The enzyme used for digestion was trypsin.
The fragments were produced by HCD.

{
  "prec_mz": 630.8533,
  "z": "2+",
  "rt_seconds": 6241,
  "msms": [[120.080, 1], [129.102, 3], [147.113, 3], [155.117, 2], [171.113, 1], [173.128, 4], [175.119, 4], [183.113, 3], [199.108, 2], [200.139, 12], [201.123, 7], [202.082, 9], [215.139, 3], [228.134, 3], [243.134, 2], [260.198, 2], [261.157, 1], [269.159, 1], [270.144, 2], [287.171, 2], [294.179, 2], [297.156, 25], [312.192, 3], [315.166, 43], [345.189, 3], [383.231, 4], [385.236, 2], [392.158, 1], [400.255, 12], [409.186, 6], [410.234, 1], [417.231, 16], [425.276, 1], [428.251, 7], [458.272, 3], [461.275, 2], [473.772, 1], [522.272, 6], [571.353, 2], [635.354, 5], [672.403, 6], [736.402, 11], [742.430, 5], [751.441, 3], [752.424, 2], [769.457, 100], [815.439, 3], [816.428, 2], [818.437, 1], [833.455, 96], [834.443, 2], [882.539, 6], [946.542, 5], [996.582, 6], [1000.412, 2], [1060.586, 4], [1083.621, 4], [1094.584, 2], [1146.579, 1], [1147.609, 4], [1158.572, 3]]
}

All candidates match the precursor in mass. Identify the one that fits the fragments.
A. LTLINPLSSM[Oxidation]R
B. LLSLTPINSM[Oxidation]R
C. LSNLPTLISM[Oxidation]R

Chosen: C (LSNLPTLISM[Oxidation]R). Number of matched b and y ions: 4 for A, 3 for B and 14 for C.

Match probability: 0.99
Marked peaks: y1 = 175.119, y3 = 409.186, y4 = 522.272, y5 = 635.354, y6 = 736.402, y7 = 833.455, y7++ = 417.231, y8 = 946.542, y8++ = 473.772, y9 = 1060.586, y10 = 1147.609, b2 = 201.123, b3 = 315.166, b4 = 428.251, y3-CH4SO = 345.189, y3-NH3 = 392.158, y4-CH4SO = 458.272, y5-CH4SO = 571.353, y6-CH4SO = 672.403, y7-CH4SO = 769.457, y7-H2O = 815.439, y7-NH3 = 816.428, y8-CH4SO = 882.539, y9-CH4SO = 996.582, y10-CH4SO = 1083.621, b2-H2O = 183.113, b3-H2O = 297.156, a2 = 173.128, a3 = 287.171, a4 = 400.255, int. PT-CO = 171.113, int. PT = 199.108, int. NL-CO = 200.139, int. SN = 202.082, int. TL = 215.139, int. NL = 228.134, int. LPT-H2O = 294.179, int. LPT = 312.192, int. LPTL = 425.276